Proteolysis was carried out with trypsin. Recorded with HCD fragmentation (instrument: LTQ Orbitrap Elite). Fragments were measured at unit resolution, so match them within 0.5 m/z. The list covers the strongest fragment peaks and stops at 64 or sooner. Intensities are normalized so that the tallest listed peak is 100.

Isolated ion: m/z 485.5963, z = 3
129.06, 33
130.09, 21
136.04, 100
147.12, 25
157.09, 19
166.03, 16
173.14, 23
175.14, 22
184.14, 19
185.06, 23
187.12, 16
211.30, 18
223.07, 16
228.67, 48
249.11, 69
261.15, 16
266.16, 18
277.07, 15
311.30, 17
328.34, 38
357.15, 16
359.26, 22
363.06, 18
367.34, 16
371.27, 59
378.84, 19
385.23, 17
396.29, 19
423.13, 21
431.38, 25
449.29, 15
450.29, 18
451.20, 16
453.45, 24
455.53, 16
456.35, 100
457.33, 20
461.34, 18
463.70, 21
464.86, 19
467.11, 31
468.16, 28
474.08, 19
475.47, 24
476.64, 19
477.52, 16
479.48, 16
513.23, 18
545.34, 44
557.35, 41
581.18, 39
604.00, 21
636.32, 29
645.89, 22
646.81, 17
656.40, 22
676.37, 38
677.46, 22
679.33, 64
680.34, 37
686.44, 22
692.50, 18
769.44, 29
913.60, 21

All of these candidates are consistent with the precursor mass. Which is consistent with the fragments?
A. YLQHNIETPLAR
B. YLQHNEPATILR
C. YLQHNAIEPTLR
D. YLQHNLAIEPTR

The answer is A.

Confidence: confident
Annotated peaks: 136.04 = imm(Y); 175.14 = y1; 228.67 = y4 2+; 249.11 = a2; 277.07 = b2; 359.26 = y3; 385.23 = b6 2+; 456.35 = y4; 557.35 = y5; 656.40 = b5; 686.44 = y6; 769.44 = b6; 913.60 = y8